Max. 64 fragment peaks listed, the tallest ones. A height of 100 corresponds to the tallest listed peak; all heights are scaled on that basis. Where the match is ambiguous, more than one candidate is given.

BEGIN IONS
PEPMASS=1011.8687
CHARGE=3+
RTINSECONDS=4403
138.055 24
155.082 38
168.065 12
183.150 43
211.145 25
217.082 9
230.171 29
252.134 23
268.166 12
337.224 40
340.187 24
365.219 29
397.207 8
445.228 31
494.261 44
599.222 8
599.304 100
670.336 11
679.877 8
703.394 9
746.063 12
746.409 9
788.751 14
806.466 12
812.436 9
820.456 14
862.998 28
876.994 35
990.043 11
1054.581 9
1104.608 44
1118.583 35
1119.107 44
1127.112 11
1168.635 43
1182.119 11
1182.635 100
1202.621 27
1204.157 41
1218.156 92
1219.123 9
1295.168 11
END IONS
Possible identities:
1. (tmt)-EK(tmt)ENQDRPLALPEQEQAPGPLES [90%]
PTMs: a TMT 6/10/11-plex tag on the N-terminus and a TMT 6/10/11-plex tag on K2
Share of listed intensity explained: 60%
Bonds covered: 9 of 22
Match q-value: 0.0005
Precursor neutral mass: 3032.584 Da
Peak annotations: 155.082 is internal PG, 211.145 is internal PL, 217.082 is y2-H2O, 230.171 is cleaved tag, 252.134 is internal PGP, 268.166 is internal GPL, 365.219 is internal PGPL, 397.207 is internal GPLE, 445.228 is y4, 494.261 is internal PGPLE, 599.304 is y6, 670.336 is y7, 679.877 is b7++, 820.456 is b10++, 876.994 is b11++, 990.043 is b13++, 1118.583 is b15++, 1182.635 is b16++, 1202.621 is b6, 1218.156 is b17++, 1295.168 is b19++

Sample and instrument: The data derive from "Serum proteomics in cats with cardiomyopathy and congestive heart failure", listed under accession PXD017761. The sample was sourced from Felis catus. Sample details: material: serum. The sample was digested using trypsin. Data acquired on Q Exactive.